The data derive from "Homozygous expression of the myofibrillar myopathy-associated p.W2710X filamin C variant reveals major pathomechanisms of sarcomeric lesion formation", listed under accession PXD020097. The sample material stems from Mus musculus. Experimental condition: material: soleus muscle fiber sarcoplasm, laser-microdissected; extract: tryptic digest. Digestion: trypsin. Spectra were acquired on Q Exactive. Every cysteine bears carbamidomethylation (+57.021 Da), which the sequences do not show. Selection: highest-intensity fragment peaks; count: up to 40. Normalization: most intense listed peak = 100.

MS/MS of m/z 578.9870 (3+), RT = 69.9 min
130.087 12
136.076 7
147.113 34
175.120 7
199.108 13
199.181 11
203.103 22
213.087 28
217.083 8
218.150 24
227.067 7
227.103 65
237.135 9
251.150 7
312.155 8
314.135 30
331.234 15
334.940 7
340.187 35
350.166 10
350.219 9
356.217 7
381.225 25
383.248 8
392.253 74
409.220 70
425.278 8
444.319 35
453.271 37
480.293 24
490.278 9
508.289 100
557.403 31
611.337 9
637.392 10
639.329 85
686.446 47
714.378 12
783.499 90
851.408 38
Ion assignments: y1 (147.113) | y2 (218.150) | y3 (331.234) | y4 (444.319) | y5 (557.403) | y6 (686.446) | y7 (783.499) | y7^2 (392.253) | b4 (409.220) | b5 (508.289) | b6 (639.329) | b8 (851.408) | y1-17 (130.087) | y7-18^2 (383.248) | b5-18 (490.278) | a4 (381.225) | a5 (480.293) | a6 (611.337) | internal TP (199.108) | internal PD (213.087) | internal DT (217.083) | internal PE (227.103) | internal HV (237.135) | internal IH (251.150) | internal PDT (314.135) | internal PEI (340.187) | internal IHV (350.219) | internal EIL (356.217) | internal PEIL (453.271) | internal PEILLA (637.392)
Match: ASIHVMPDTPEILLAK (confidence 99%)
Modified residues: none
Molecular formula: C78H131N19O23S
Mass error: +0.3 ppm
Backbone bonds with an ion: 11 of 15
From protein: Nebulin (Neb, A0A571BF58)
Precursor neutral mass: 1733.939 Da
Order not shown by the fragments: A1-H4, P7-D8